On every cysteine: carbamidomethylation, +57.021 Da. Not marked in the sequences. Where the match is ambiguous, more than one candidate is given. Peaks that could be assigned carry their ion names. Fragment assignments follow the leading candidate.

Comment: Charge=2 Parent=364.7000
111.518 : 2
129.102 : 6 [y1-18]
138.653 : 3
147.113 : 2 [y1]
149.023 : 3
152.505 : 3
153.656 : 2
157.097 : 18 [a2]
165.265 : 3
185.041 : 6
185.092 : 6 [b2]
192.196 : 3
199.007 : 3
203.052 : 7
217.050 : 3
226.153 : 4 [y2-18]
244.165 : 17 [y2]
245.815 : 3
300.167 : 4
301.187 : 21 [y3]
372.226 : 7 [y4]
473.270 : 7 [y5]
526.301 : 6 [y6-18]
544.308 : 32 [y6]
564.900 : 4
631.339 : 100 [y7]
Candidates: {"PSATAGPK": 0.99}
Modifications: none
Theoretical neutral mass: 727.3865 Da
Mass error: -1.4 ppm
Explained intensity: 82%
Cleavages seen: 7 of 7
Protein's organism: Homo sapiens
Observed mass: 727.385 Da
Stretches of unproven order: none

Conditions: This sample is of Homo sapiens origin. Fragmentation was done with HCD.